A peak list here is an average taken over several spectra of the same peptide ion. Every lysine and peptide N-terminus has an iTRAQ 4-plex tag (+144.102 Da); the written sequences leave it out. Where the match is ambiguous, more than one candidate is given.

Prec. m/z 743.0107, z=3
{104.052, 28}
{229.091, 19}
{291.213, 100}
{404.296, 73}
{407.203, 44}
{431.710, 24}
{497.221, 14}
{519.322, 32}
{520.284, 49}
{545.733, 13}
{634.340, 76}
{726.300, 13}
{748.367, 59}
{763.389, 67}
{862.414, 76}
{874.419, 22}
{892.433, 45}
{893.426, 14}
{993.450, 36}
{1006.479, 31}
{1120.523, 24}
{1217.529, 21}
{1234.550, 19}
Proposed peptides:
1. FDINNNMNNNEEDDIK	99%
Chemical formula: C86[13C]6H143N25[15N]2O35S | Matched intensity: 84% | Bond coverage: 12 of 15
Fragment matches:
- 104.052: imm M
- 229.091: NN internal
- 291.213: y1
- 404.296: y2
- 407.203: b2
- 519.322: y3
- 520.284: b3
- 748.367: b5
- 763.389: y5
- 862.414: b6
- 874.419: y6-H2O
- 892.433: y6
- 893.426: y6 isotope
- 993.450: b7
- 1006.479: y7
- 1120.523: y8
- 1217.529: y9-NH3
- 1234.550: y9

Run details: organism=Plasmodium falciparum. Ion dissociation was performed by HCD.